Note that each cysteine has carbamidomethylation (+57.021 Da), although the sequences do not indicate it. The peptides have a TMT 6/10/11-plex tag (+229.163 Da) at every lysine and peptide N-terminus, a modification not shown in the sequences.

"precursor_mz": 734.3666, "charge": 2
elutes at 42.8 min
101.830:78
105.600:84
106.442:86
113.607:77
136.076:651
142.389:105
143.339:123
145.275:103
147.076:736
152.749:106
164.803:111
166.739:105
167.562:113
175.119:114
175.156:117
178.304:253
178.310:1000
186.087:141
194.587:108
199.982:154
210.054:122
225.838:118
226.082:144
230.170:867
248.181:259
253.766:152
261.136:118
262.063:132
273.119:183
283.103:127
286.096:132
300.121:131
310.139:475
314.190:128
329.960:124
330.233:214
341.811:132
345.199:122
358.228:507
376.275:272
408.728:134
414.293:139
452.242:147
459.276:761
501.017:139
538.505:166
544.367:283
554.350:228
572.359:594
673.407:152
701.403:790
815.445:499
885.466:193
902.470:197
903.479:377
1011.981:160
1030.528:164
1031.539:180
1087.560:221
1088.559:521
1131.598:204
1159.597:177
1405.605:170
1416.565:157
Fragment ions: 147.076: y1, 310.139: y2, 358.228: b1, 459.276: b2, 572.359: b3, 701.403: b4, 815.445: b5, 902.470: b6, 1030.528: b7, 1087.560: b8, 554.350: b3-H2O, 330.233: a1, 544.367: a3, 673.407: a4, 186.087: int. QG, 273.119: int. SQG, 136.076: imm Y, 230.170: cleaved tag, 1031.539: b7 isotope
Possible sequences: {"QTIENSQGAYQ": "99%"}
Modified residues: only the fixed ones
Mass error: -1.2 ppm
Matched intensity: 50%
Bond coverage: 10 of 10
Protein match: 14-3-3 protein theta (Ywhaq, P68254)
Residues: 140-150
Protein's organism: Mus musculus
Observed mass: 1466.719 Da
Stretches of unproven order: none

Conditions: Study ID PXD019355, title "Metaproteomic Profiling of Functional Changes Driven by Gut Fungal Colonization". The sample was obtained from Mus musculus. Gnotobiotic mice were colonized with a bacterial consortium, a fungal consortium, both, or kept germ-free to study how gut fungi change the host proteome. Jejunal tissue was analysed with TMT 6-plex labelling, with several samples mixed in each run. Experimental condition: material: jejunal tissue. Digestion protease: trypsin. Peptides were fragmented with HCD and the spectra were recorded on Orbitrap Fusion Lumos.